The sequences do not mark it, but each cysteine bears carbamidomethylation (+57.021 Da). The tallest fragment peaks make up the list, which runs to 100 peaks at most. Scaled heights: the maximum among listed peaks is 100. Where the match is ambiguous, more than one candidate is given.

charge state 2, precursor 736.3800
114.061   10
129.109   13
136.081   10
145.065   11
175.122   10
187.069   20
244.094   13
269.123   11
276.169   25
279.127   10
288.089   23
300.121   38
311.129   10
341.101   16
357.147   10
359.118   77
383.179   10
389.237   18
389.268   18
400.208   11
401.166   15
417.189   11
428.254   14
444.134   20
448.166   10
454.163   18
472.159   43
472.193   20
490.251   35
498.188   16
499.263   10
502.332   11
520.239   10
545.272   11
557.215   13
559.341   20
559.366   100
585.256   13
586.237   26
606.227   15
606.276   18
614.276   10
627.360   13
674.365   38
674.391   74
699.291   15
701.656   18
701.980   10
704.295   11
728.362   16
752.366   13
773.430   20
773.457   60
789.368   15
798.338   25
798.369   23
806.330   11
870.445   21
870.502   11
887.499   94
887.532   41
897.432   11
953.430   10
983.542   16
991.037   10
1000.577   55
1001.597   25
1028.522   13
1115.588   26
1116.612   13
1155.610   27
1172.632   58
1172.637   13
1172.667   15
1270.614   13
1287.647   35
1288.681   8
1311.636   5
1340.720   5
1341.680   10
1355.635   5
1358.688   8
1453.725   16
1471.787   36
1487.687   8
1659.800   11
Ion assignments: 175.122 [y1], 244.094 [int ADG], 276.169 [y2], 300.121 [b3], 357.147 [b4], 454.163 [b5-H2O], 472.159 [b5], 502.332 [y4], 559.366 [y5], 585.256 [b6], 674.391 [y6], 699.291 [b7], 773.457 [y7], 798.369 [b8], 887.499 [y8], 983.542 [y9-NH3], 1000.577 [y9], 1115.588 [y10], 1155.610 [y11-NH3], 1172.632 [y11], 1270.614 [y12-NH3], 1287.647 [y12], 1341.680 [y13-NH3], 1358.688 [y13]
Peptide call: [+42.0106]-AADGDLNVDGLITR [very strong, 99%]
Theoretical neutral mass: 1470.7314 Da | Backbone bonds with an ion: 12 of 13 | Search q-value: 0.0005 | Neutral mass: 1470.745 Da | Residues whose order the peaks leave open: none

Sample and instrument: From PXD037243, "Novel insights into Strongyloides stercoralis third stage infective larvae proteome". Organism(s): Strongyloides stercoralis. The study characterises the proteome of Strongyloides stercoralis infective third-stage larvae (iL3) cultured from the stool of an infected person. Identified proteins were annotated by GO and InterPro terms and screened for low homology and predicted B-cell epitopes to propose serodiagnostic candidates. There is no comparison between conditions. Conditions of this sample: material: infective third-stage larvae (iL3); time: 3 days agar plate culture; extract: RapiGest SF in TEAB lysate, tryptic digest. For digestion, trypsin was used. Instrument used: TripleTOF 5600.